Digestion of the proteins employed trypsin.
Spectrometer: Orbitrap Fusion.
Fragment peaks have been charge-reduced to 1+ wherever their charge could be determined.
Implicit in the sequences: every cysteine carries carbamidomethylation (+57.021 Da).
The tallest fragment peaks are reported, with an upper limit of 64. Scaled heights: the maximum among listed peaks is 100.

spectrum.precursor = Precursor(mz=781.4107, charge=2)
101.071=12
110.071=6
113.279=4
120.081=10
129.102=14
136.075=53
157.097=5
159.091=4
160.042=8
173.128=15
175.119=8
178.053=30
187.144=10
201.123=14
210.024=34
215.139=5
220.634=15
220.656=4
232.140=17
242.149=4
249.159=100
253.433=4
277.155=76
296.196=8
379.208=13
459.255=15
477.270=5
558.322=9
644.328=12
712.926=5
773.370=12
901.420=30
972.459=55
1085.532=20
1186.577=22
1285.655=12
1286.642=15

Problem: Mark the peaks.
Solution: 101.07 = Imm-Q, 110.07 = Imm-H, 120.08 = Imm-F, 136.08 = Imm-Y, 173.13 = int. VT-CO, 175.12 = y1+, 187.14 = int. TL-CO, 201.12 = int. VT, 215.14 = int. TL, 232.14 = y2+, 249.16 = a2+, 277.16 = b2+, 379.21 = y3+, 459.26 = b4-H2O+, 477.27 = b4+, 644.33 = y5+, 773.37 = y6+, 901.42 = y7+, 972.46 = y8+, 1085.53 = y9+, 1186.58 = y10+, 1285.66 = y11+

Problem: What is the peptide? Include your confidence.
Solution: YIVTLAQEQHFGR, almost certain, 99%

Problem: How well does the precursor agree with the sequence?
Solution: Computed m/z 781.4097, giving +1.3 ppm error.

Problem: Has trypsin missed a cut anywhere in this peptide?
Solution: No, none.

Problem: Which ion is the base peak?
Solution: You are looking at a2+ at m/z 249.159, which corresponds to the first 2 residues (YI), charge 1+, minus CO.

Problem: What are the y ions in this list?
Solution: y1, y2, y3, y5, y6, y7, y8, y9, y10 and y11.